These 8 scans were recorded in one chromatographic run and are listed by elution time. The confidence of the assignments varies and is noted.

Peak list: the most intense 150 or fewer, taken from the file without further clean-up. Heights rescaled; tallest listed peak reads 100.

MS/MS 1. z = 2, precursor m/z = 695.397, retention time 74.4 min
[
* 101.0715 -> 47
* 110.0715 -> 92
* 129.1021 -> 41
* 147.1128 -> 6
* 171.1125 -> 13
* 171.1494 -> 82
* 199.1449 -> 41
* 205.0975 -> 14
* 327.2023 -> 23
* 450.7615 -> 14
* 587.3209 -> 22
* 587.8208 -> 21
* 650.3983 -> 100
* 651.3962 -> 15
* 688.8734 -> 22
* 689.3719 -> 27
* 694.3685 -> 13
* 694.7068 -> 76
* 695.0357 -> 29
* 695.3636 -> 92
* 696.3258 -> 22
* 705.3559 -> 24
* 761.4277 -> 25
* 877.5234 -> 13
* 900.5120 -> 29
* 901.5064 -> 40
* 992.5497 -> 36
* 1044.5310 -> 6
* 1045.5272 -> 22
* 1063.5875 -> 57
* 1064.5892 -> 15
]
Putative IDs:
- VVQADVQPGLHVK (prob. 99%)
Mods: none
Chemical formula: C62H104N18O18
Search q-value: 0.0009
Protein: Protein HflC (hflC, Q88DD6)
Neutral mass: 1388.779 Da
Stretches of unproven order: V6-Q7, P8-V12
Identified fragments: y1 147.11, y6 650.40, y8 877.52, y9 992.55, y10 1063.59, b2 199.14, b3 327.20, y1-H2O 129.10, y7-NH3 761.43, y11-H2O++ 587.32, a2 171.15, internal-GL 171.11, Q immonium 101.07, H immonium 110.07, y11-H2O++ iso1 587.82, y6 iso1 651.40, y10 iso1 1064.59

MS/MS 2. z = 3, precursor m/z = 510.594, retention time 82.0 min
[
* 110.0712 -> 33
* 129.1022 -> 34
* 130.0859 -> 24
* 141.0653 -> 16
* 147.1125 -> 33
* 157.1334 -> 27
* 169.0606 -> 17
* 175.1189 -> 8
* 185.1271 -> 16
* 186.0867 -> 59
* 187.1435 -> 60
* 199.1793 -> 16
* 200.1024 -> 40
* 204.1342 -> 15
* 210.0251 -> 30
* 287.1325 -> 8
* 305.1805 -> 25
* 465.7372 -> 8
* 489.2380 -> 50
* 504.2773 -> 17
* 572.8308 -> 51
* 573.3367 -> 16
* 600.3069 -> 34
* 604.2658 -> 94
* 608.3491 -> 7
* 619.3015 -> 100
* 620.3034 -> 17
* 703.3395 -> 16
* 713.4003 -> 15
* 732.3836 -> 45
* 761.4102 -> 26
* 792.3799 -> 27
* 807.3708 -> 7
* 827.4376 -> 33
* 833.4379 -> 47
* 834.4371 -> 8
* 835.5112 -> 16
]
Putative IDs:
- SERLNLNVDEQGR (prob. 99%)
Mods: none
Chemical formula: C61H104N22O24
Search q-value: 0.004
Protein: Lipoprotein (PP_2462, Q88K30)
Neutral mass: 1528.760 Da
Stretches of unproven order: S1-N5, E10-G12
Identified fragments: y1 175.12, y4 489.24, y5 604.27, y6 703.34, y8++ 465.74, b5 600.31, b6 713.40, b7 827.44

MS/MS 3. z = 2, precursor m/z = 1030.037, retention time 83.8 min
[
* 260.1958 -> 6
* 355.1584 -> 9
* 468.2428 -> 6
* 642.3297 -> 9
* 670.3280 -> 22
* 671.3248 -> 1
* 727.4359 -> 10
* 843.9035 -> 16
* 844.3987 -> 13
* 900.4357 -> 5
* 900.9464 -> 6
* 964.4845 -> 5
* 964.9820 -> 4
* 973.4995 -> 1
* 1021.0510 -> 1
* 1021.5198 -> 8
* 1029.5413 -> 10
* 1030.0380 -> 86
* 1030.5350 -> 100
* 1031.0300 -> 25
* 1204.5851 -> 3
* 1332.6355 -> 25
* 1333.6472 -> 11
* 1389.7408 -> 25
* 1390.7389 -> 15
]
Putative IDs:
- VYAGAAHPHTAQQPQELKI (prob. 90%)
Mods: none
Chemical formula: C92H143N27O27
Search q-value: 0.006
Protein: Large ribosomal subunit protein uL13 (rplM, Q88N97)
Neutral mass: 2058.059 Da
Stretches of unproven order: V1-H7, P8-Q12, P14-E16
Identified fragments: y2 260.20, y6 727.44, y12 1389.74, b7 670.33, b12 1204.59, b13 1332.64, b16++ 843.90, b17++ 900.44, b18++ 964.48, a7 642.33, precursor-H2O++ 1021.05, precursor-NH3++ 1021.52, precursor++ 1030.04, internal-PQE 355.16, internal-PQEL 468.24, b16++ iso1 844.40, b18++ iso1 964.98, precursor++ iso1 1030.54, precursor++ iso2 1031.03, b13 iso1 1333.65, y12 iso1 1390.74

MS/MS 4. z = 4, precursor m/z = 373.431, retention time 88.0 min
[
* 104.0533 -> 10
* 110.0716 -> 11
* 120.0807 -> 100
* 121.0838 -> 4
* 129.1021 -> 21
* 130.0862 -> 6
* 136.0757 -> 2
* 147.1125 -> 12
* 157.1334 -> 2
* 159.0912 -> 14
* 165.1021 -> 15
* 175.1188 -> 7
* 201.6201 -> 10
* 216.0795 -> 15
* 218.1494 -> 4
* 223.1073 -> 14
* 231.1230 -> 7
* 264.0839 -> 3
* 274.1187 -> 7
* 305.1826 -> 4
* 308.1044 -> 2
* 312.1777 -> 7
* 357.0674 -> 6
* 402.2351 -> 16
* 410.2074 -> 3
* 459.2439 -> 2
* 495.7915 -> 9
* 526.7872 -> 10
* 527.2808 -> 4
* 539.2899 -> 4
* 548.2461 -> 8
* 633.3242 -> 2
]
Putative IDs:
- FC[Carbamidomethyl]MGAAWKHPSAK (prob. 99%)
Mods: carbamidomethylation on C2
Chemical formula: C67H99N19O16S2
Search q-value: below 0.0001
Protein: Biotin synthase (bioB, Q88QX2)
Neutral mass: 1489.695 Da
Stretches of unproven order: F1-C2, G4-K8
Identified fragments: y1 147.11, y2 218.15, y3 305.18, y4 402.24, y4++ 201.62, y5 539.29, y10++ 526.79, b2 308.10, y1-H2O 129.10, y1-NH3 130.09, M immonium 104.05, H immonium 110.07, F immonium 120.08, W immonium 159.09, F immonium iso1 121.08

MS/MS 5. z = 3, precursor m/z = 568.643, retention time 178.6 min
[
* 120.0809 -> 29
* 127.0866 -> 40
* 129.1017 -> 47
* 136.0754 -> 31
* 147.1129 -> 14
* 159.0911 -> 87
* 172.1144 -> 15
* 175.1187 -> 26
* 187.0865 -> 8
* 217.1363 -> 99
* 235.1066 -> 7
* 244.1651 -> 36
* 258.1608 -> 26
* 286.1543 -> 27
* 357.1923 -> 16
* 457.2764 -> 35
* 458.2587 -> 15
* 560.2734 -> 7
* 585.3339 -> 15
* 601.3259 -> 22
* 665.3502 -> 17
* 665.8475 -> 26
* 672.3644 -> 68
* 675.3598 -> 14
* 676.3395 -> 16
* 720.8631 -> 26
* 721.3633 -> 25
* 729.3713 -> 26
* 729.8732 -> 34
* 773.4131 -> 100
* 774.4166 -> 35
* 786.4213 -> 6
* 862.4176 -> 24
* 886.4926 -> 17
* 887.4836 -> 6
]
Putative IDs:
- VWAYLGQLTSQGGPVK (prob. 98%)
Mods: none
Chemical formula: C79H122N20O22
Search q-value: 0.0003
Protein: N-succinylarginine dihydrolase (astB, Q88EI5)
Neutral mass: 1702.907 Da
Stretches of unproven order: V1-W2, Y4-Q7, G12-V15
Identified fragments: y1 147.11, y5 457.28, y6 585.33, y7 672.36, y8 773.41, y9 886.49, b2 286.15, b3 357.19, y1-H2O 129.10, y13-NH3++ 665.85, a2 258.16, internal-AY 235.11, Y immonium 136.08, W immonium 159.09, y8 iso1 774.42

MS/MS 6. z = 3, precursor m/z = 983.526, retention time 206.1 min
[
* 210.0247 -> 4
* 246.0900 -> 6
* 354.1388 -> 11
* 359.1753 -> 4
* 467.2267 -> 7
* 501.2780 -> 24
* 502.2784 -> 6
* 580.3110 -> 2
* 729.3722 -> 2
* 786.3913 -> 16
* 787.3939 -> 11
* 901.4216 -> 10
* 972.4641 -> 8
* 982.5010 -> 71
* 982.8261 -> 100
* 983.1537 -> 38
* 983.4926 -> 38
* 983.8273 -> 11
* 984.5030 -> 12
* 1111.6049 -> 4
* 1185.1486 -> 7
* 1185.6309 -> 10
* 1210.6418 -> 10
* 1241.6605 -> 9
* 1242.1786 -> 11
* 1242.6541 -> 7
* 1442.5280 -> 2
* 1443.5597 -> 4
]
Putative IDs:
- TDHILFIASGAFHLSKPSDLVPELQGR (prob. 60%)
Neutral mass: 2947.556 Da
Identified fragments: y11 1210.64, y21++ 1111.60, y22++ 1185.15, y23++ 1241.66, b3 354.14, b4 467.23, b5 580.31

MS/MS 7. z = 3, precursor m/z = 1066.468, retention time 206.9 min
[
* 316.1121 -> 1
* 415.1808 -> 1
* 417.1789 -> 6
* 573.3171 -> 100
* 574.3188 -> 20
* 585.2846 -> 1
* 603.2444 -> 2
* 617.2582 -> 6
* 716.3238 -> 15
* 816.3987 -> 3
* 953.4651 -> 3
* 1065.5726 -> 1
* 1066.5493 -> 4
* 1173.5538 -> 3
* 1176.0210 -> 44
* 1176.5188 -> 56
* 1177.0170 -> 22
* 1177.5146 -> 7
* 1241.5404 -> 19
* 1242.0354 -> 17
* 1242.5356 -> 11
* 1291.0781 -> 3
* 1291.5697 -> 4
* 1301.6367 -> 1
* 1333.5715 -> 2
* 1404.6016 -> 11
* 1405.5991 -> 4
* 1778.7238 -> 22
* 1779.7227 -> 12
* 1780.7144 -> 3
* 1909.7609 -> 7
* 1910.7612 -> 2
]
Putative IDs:
- MGLDAEVMPYIDC[Carbamidomethyl]ANIAC[Carbamidomethyl]GYHAGDPGIMR (prob. 90%)
Mods: carbamidomethylation on C13 and carbamidomethylation on C18
Chemical formula: C135H209N37O43S5
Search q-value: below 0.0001
Protein: 5-oxoprolinase subunit A 2 (pxpA2, Q88E89)
Neutral mass: 3196.382 Da
Stretches of unproven order: M1-D4, A5-E6, P9-I16, G19-Y20, A22-D24, P25-R29
Identified fragments: y5 573.32, y8 816.40, y9 953.47, y11 1173.55, y12 1333.57, y13 1404.60, y21++ 1176.02, y22++ 1241.54, y23++ 1291.08, b4 417.18, b6 617.26, b7 716.32, internal-DAE 316.11, internal-DAEV 415.18, y5 iso1 574.32, y21++ iso1 1176.52, y21++ iso2 1177.02, y21++ iso3 1177.51, y22++ iso1 1242.04, y22++ iso2 1242.54, y23++ iso1 1291.57, y13 iso1 1405.60

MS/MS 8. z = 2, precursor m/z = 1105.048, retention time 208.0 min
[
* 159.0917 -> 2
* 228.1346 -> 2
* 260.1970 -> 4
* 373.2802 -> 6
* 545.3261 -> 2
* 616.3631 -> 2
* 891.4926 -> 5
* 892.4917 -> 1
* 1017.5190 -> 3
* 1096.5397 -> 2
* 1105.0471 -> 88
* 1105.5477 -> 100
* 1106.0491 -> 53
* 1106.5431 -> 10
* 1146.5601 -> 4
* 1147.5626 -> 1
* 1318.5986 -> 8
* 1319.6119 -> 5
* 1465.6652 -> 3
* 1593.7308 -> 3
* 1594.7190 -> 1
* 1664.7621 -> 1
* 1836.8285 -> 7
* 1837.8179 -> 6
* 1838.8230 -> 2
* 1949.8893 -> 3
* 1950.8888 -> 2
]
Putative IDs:
- GVWEFRLEEGDFQAGDLIK (prob. 90%)
Mods: none
Chemical formula: C101H149N25O31
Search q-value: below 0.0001
Protein: Large ribosomal subunit protein uL3 (rplC, Q88QN5)
Neutral mass: 2208.081 Da
Stretches of unproven order: G1-E8, G10-D11, G15-D16, I18-K19
Identified fragments: y2 260.20, y3 373.28, y5 545.33, y6 616.36, y8 891.49, b8 1017.52, b9 1146.56, b11 1318.60, b12 1465.67, b13 1593.73, b14 1664.76, b16 1836.83, b17 1949.89, precursor-NH3++ 1096.54, precursor++ 1105.05, W immonium 159.09, y8 iso1 892.49, precursor++ iso1 1105.55, precursor++ iso2 1106.05, precursor++ iso3 1106.54, b9 iso1 1147.56, b11 iso1 1319.61, b16 iso1 1837.82, b16 iso2 1838.82, b17 iso1 1950.89

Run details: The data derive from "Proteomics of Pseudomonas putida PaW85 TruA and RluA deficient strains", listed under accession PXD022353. The sample comes from Pseudomonas putida KT2440. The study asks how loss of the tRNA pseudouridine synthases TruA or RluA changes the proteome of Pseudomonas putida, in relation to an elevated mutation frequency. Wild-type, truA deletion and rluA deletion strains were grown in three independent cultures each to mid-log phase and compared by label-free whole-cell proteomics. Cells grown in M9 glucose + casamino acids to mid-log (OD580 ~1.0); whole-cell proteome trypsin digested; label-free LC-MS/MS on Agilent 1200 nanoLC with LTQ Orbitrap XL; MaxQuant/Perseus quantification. Enzymatic digestion was performed using trypsin. Acquired on LTQ Orbitrap XL.